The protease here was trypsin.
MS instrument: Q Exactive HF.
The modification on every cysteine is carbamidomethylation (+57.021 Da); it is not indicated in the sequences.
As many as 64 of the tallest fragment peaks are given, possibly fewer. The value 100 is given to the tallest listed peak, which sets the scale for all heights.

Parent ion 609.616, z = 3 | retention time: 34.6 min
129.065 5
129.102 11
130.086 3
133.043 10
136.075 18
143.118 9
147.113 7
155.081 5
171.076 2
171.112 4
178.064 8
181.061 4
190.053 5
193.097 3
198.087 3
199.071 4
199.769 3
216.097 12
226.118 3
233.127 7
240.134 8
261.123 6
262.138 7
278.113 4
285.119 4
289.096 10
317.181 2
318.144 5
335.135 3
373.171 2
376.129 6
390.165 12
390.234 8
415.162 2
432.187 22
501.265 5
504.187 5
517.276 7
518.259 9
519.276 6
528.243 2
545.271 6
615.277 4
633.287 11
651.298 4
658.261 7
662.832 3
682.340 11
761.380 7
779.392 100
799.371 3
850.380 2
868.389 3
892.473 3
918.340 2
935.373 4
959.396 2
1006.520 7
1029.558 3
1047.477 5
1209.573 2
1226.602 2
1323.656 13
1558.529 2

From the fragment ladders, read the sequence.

The neutral mass is 1825.826 Da for the 3+ precursor at m/z 609.616.

Starting from water plus a proton (19.018), the y series reads from the C-terminus:
y1 147.113: +128.095 = K
y2 262.138: +115.025 = D
y3 390.234: +128.096 = K
y4 519.276: +129.042 = E
y5 682.340: +163.064 = Y
y6 779.392: +97.052 = P
y7 892.473: +113.081 = L/I
y8 1006.520: +114.047 = N
y10 1226.602: +220.082 = a gap, perhaps G + Y
y11 1323.656: +97.054 = P
Last y ion to MH+: 503.18 = a gap, left open

b ladder (N-terminus first), start = proton (1.007):
b2 216.097: +215.090 = a gap, perhaps N + T, or Q + S
b3 376.129: +160.032 = C(+57.02)
b4 504.187: +128.058 = Q
b6 658.261: +154.074 = a gap, perhaps G + P
b8 935.373: +277.112 = a gap, perhaps N + Y

From b 658.261, y 1226.602 and the neutral mass: 57.02 = G
From b 658.261, y 1006.520 and the neutral mass: 163.06 = Y

So far the sequence reads <gap 215.090>CQPGYNLPYEKDK, with masses in place of the unread parts. Any L could be I.

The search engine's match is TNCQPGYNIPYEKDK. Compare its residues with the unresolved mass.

215.090 = TN (calculated 215.091)
The peptide's calculated mass is 1825.830 Da.

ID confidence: 99%
Peak labels:
m/z 147.113: y1
m/z 262.138: y2
m/z 390.234: y3
m/z 519.276: y4
m/z 682.340: y5
m/z 779.392: y6
m/z 892.473: y7
m/z 1006.520: y8
m/z 1226.602: y10
m/z 1323.656: y11
m/z 216.097: b2
m/z 376.129: b3
m/z 504.187: b4
m/z 658.261: b6
m/z 935.373: b8
m/z 129.102: y1-H2O
m/z 130.086: y1-NH3
m/z 501.265: y4-H2O
m/z 761.380: y6-H2O
m/z 1209.573: y10-NH3
m/z 198.087: b2-H2O
m/z 199.071: b2-NH3
m/z 918.340: b8-NH3
m/z 155.081: internal PG
m/z 226.118: internal QP
m/z 233.127: internal PY-CO
m/z 261.123: internal PY
m/z 278.113: internal YN
m/z 289.096: internal CQ
m/z 318.144: internal PGY
m/z 335.135: internal GYN
m/z 373.171: internal EKD
m/z 390.165: internal PYE
m/z 432.187: internal PGYN
m/z 518.259: internal PYEK
m/z 545.271: internal PGYNI
m/z 633.287: internal PYEKD
m/z 133.043: immonium C(cam)
m/z 136.075: immonium Y